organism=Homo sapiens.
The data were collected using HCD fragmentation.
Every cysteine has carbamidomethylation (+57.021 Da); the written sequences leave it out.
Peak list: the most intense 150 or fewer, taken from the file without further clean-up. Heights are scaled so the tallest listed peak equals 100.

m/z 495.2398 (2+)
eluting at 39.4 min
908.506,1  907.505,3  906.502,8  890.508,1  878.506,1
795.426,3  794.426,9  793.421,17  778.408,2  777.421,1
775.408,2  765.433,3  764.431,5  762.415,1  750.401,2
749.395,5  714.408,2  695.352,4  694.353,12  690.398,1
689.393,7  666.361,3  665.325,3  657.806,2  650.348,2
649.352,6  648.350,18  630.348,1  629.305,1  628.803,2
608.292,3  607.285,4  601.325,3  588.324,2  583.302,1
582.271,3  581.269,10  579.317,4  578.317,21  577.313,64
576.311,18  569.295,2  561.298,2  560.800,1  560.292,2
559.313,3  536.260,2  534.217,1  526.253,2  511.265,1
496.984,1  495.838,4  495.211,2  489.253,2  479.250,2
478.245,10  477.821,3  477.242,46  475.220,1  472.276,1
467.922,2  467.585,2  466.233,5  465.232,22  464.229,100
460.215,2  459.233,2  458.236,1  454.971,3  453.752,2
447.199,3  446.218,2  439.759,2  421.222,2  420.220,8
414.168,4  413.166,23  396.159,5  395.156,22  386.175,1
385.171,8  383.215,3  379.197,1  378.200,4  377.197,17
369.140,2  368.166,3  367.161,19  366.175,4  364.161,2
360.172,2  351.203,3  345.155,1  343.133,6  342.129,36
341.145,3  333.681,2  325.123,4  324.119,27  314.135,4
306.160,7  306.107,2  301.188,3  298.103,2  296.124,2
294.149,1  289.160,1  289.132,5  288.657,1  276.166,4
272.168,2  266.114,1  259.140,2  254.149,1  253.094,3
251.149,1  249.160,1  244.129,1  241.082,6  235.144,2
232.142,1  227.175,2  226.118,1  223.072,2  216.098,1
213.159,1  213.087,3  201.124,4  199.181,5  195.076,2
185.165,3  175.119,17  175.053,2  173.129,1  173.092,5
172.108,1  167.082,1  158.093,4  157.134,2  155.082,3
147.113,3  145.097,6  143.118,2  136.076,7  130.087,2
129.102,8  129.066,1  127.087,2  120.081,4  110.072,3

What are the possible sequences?
1. [Gln->pyro-Glu]-QETALSAMR (prob. 0.99)

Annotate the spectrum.
internal TA-CO = 145.097 | internal TA-H2O = 155.082 | y_1-NH3 = 158.093 | internal TA = 173.092 | internal LS-CO = 173.129 | y_1 = 175.119 | internal LS = 201.124 | a_2 = 213.087 | b_2-H2O = 223.072 | b_2 = 241.082 | y_2-NH3 = 289.132 | y_2 = 306.160 | a_3 = 314.135 | b_3-H2O = 324.119 | b_3-H2O iso1 = 325.123 | b_3 = 342.129 | b_3 iso1 = 343.133 | y_3-NH3 = 360.172 | y_3 = 377.197 | y_3 iso1 = 378.200 | a_4 = 385.171 | a_4 iso1 = 386.175 | b_4-H2O = 395.156 | b_4-H2O iso1 = 396.159 | b_4 = 413.166 | b_4 iso1 = 414.168 | y_4-H2O = 446.218 | y_4-NH3 = 447.199 | y_4 = 464.229 | y_4 iso1 = 465.232 | y_4 iso2 = 466.233 | b_5 = 526.253 | y_5-NH3 = 560.292 | y_5 = 577.313 | y_5 iso1 = 578.317 | y_5 iso2 = 579.317 | y_6 = 648.350 | y_6 iso1 = 649.352 | y_7 = 749.395 | y_7 iso1 = 750.401

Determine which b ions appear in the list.
b2, b3, b4 and b5.

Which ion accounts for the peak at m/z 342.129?
The peak at m/z 342.129 is assigned to b_3, which represents the first 3 residues (QET), charge 1+.